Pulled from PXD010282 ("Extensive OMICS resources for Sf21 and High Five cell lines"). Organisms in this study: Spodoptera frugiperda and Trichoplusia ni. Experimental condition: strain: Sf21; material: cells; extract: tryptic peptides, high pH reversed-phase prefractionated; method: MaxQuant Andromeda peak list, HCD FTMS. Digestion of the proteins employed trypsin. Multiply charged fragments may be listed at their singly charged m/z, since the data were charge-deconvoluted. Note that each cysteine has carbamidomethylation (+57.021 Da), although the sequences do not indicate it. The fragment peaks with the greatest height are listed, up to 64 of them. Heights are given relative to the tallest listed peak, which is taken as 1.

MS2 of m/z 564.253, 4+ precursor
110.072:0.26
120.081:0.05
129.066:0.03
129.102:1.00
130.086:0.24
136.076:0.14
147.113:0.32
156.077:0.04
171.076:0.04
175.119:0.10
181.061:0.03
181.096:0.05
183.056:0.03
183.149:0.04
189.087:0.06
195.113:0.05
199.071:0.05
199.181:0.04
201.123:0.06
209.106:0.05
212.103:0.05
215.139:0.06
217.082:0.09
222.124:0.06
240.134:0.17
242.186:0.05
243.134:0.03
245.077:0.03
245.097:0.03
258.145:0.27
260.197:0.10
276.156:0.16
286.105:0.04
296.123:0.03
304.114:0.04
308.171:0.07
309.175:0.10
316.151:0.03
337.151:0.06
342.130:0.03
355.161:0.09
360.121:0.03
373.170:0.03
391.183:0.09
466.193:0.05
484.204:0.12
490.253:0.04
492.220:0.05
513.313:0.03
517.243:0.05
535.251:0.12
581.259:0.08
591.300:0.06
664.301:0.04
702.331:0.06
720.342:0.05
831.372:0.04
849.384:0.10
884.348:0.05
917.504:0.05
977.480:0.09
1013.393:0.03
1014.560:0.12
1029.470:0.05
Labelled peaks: y1 at 147.113, y2 at 276.156, y3 at 391.183, y4 at 490.253, y5 at 591.300, y6 at 720.342, y7 at 849.384, y8 at 977.480, b2 at 258.145, b3 at 373.170, y1-18 at 129.102, y1-17 at 130.086, y6-18 at 702.331, y7-18 at 831.372, b2-18 at 240.134, b3-18 at 355.161, b4-18 at 484.204, b5-18 at 581.259, internal-DTS-18 at 286.105, internal-DTS at 304.114, internal-SDI at 316.151, internal-DEP at 342.130, internal-PM(+15.99)D at 360.121
Peptide call: EKDEPM(+15.99)DTSDIKEETVDEK (very high)
Modified residues: oxidation on M6
Elemental formula: C91H148N22O42S
Share of listed intensity explained: 56%
Backbone bonds with an ion: 10 of 18
Protein match: Chromodomain-helicase-DNA-binding protein Mi-2 homolog isoform X1 (LOC118266664, A0A2H1WZF7)
Location: 1594-1612
Protein's organism: Spodoptera frugiperda
Precursor neutral mass: 2252.983 Da